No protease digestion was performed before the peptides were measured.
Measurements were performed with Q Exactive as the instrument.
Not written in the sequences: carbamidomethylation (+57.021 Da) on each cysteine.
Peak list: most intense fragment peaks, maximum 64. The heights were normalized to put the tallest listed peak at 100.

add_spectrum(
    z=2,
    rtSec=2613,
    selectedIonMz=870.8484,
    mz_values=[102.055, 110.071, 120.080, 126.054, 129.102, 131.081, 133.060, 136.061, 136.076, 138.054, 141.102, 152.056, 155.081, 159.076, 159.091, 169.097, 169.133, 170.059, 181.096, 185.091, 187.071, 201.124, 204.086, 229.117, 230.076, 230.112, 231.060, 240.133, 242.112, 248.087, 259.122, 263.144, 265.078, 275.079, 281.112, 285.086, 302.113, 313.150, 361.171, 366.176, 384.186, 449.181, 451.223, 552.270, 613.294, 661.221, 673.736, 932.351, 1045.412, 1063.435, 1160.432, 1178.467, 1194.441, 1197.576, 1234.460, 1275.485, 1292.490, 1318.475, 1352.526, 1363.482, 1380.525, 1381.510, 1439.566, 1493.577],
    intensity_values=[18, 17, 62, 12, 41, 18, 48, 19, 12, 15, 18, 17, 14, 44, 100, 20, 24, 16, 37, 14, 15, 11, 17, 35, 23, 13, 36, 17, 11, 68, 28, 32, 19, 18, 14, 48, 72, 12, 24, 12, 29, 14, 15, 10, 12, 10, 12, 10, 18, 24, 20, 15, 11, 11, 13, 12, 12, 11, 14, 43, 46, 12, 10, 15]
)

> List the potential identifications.
WDFNDNKCNGEIDN (high)

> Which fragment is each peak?
Imm-E = 102.055 | Imm-F = 120.080 | y_1 = 133.060 | internal GE-CO = 159.076 | Imm-W = 159.091 | internal GE = 187.071 | internal ID-CO = 201.124 | internal ID = 229.117 | y_2-H2O = 230.076 | y_2-NH3 = 231.060 | y_2 = 248.087 | internal CN = 275.079 | b_2 = 302.113 | y_3 = 361.171 | b_3 = 449.181 | b_5-NH3 = 661.221 | y_9 = 1063.435 | y_10 = 1178.467 | b_9 = 1194.441 | b_10-NH3 = 1234.460 | y_11-NH3 = 1275.485 | a_11 = 1352.526 | b_11-NH3 = 1363.482 | b_11 = 1380.525 | y_12 = 1439.566

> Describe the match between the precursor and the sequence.
Theory gives m/z 870.8496; the error is then -1.3 ppm.

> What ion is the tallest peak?
m/z: 159.091 | Ion: Imm-W | Description: the immonium ion of tryptophan